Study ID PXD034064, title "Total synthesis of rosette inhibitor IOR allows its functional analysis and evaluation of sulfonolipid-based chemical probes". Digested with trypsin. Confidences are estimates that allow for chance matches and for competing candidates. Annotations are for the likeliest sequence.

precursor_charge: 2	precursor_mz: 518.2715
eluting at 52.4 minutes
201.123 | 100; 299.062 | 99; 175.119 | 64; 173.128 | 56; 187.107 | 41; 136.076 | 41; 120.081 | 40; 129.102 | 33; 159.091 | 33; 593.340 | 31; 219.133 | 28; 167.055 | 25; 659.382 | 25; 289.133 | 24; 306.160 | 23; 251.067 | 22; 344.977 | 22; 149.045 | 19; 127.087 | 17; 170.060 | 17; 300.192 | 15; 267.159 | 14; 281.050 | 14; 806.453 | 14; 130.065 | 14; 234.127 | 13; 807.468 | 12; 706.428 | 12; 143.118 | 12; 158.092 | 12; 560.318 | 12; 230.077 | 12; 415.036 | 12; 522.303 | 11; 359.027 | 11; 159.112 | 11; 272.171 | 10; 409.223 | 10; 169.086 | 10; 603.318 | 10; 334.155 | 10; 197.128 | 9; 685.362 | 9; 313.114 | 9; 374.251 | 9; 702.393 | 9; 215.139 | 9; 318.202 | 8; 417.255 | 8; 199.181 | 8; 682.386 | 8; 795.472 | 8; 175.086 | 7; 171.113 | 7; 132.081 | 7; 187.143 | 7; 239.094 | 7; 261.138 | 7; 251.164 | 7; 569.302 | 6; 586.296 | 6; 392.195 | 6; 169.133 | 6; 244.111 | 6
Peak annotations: 175.119: y1 +R | 417.255: y3 +AK[Carbamyl] | 603.318: y5 +AD | 702.393: y6 +V | 334.155: b2 +WF | 158.092: y1-17 | 586.296: y5-17 | 685.362: y6-17 | 306.160: a2 | 120.081: F immonium | 159.091: W immonium
Shortlist:
1) WFVADAK[Carbamyl]R (confidence 0.50)